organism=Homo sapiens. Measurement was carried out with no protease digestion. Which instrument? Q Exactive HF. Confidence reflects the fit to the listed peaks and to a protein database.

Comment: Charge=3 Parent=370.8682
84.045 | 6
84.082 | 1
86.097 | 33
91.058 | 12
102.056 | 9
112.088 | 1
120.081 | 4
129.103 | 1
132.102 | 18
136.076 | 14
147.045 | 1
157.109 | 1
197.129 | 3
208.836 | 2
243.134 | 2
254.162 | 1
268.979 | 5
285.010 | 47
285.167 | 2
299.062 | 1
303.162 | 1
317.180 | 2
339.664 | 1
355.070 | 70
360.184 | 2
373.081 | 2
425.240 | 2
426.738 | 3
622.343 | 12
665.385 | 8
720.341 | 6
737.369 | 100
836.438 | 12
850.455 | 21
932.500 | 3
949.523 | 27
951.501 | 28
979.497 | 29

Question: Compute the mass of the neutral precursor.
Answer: Take the m/z, subtract 1.00728, multiply what remains by 3, and you get 1109.583 Da.

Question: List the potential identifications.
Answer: RPRPDDLEI
Conf.: almost certain, 99%
Other contenders: none found

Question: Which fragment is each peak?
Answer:
m/z 84.045: imm E-H2O
m/z 86.097: imm L/I
m/z 102.056: imm E
m/z 112.088: imm R-NH3
m/z 132.102: y1
m/z 243.134: y2-H2O
m/z 254.162: b2
m/z 303.162: b5-NH3++
m/z 360.184: b6-H2O++
m/z 622.343: b5
m/z 720.341: b6-NH3
m/z 737.369: b6
m/z 850.455: b7
m/z 951.501: a8
m/z 979.497: b8

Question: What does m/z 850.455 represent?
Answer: The ion b7 gives the peak at m/z 850.455; it corresponds to the first 7 residues (RPRPDDL), charge 1+.

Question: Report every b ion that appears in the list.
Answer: b2, b5, b6, b7 and b8.

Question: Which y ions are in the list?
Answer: y1.

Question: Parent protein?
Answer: Gap junction alpha-1 protein (GJA1, P17302), residues 374 to 382.